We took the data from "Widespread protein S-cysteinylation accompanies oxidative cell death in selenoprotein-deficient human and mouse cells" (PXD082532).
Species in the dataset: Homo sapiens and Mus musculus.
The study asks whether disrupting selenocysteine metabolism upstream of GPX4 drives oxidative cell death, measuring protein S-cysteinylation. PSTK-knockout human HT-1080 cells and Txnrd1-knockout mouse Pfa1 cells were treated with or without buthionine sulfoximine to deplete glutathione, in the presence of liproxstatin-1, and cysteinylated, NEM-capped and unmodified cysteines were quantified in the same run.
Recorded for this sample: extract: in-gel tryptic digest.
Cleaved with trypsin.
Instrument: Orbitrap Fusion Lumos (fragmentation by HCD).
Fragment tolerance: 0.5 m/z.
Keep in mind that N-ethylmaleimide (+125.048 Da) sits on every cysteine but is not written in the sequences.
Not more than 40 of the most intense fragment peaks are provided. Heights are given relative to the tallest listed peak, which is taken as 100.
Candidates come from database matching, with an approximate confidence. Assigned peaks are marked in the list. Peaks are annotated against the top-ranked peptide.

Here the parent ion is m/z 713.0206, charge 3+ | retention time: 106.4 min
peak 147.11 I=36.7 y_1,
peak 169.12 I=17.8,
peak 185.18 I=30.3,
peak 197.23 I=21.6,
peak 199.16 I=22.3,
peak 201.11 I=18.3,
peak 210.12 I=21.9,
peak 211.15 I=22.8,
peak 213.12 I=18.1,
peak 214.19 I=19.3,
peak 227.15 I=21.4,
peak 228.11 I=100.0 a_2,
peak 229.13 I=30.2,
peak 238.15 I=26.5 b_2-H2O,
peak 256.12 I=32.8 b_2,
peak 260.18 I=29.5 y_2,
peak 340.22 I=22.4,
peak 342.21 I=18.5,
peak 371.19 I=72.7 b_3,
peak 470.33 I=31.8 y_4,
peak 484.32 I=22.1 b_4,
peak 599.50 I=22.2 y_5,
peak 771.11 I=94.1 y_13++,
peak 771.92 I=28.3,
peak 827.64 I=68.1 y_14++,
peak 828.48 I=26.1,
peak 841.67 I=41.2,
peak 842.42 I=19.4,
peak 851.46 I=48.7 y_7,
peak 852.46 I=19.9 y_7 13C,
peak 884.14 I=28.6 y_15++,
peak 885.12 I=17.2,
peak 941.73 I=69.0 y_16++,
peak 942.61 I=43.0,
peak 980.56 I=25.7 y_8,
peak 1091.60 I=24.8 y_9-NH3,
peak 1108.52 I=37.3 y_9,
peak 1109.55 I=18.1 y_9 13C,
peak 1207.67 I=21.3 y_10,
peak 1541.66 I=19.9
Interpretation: (ac)-NVDLLSDMVQEHDEPILK
Posterior probability: 80%
Could also be: n/a